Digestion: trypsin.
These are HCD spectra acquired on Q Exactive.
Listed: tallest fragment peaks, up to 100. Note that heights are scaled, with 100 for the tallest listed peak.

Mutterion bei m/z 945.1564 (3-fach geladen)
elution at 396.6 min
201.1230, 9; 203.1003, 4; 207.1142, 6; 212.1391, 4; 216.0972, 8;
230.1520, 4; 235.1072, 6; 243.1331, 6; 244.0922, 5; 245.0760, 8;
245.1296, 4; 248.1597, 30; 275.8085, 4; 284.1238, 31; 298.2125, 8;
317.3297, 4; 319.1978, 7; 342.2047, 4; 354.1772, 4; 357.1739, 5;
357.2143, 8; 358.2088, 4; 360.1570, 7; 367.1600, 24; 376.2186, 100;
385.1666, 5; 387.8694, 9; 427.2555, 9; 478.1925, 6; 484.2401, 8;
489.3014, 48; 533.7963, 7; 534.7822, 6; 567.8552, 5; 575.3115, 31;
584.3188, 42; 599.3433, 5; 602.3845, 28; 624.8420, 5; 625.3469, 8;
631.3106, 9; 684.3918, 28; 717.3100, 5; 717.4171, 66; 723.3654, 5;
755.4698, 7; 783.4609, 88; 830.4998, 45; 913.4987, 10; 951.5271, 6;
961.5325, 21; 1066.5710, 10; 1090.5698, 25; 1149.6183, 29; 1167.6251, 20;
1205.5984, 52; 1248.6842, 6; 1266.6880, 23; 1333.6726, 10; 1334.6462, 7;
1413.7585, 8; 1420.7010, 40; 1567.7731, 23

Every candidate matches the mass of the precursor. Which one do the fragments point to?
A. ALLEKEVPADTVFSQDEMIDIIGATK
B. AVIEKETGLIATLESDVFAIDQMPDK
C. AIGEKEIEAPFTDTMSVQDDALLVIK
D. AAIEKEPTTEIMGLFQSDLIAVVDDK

Choose A, ALLEKEVPADTVFSQDEMIDIIGATK. Ion matches (b and y): 23 for A, 1 for B, 0 for C and 1 for D.

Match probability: 99%
Fragment ions: 201.1230 -> int. TV; 207.1142 -> int. FS-CO; 216.0972 -> int. SQ; 230.1520 -> y2-H2O; 235.1072 -> int. FS; 243.1331 -> int. LE; 244.0922 -> int. QD; 245.0760 -> int. DE; 245.1296 -> int. MI; 248.1597 -> y2; 284.1238 -> int. PAD; 298.2125 -> b3; 319.1978 -> y3; 342.2047 -> int. IDI; 357.2143 -> int. KEV; 358.2088 -> y4-H2O; 360.1570 -> int. MID; 376.2186 -> y4; 427.2555 -> b4; 478.1925 -> int. FSQD; 484.2401 -> int. PADTV; 489.3014 -> y5; 533.7963 -> b10++; 575.3115 -> b11-H2O++; 584.3188 -> b11++; 602.3845 -> y6; 624.8420 -> b12-H2O++; 625.3469 -> b12-NH3++; 631.3106 -> int. PADTVF; 684.3918 -> b6; 717.4171 -> y7; 755.4698 -> a7; 783.4609 -> b7; 830.4998 -> y8; 961.5325 -> y9; 1066.5710 -> b10; 1090.5698 -> y10; 1149.6183 -> b11-H2O; 1167.6251 -> b11; 1205.5984 -> y11; 1248.6842 -> b12-H2O; 1266.6880 -> b12; 1333.6726 -> y12; 1413.7585 -> b13; 1420.7010 -> y13; 1567.7731 -> y14